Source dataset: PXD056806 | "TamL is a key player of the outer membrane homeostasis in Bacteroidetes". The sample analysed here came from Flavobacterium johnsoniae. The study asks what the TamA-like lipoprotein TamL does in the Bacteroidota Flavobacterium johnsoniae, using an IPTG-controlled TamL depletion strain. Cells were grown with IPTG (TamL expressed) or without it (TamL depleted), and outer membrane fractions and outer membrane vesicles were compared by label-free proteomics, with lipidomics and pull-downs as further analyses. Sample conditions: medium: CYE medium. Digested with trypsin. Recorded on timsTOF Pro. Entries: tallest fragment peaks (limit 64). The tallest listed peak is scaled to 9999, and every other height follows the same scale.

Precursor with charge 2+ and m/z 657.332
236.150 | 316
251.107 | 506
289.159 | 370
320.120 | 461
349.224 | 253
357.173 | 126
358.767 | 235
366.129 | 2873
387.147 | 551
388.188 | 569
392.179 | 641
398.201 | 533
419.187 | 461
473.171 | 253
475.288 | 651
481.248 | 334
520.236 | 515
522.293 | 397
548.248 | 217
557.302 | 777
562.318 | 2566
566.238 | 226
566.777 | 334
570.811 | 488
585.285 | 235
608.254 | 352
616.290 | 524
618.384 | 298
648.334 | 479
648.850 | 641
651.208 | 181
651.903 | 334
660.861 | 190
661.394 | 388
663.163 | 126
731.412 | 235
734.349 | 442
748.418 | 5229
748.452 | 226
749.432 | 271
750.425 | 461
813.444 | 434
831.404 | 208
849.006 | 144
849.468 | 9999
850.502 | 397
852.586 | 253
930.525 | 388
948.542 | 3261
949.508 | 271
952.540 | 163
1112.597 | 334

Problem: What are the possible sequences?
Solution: SDYVTSVSQSLK
Probability: 99%

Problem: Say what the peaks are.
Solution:
* 475.288 = y4
* 562.318 = y5
* 661.394 = y6
* 748.418 = y7
* 849.468 = y8
* 948.542 = y9
* 366.129 = b3
* 566.238 = b5
* 930.525 = y9-18
* 648.334 = precursor-18(2+)

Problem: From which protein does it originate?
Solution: N-acetyl-alpha-D-glucosaminyl L-malate synthase BshA (SAMN05444388_10250, A0A1M5IEC5), residues 145 to 156 (other genes whose proteins hold it: 1).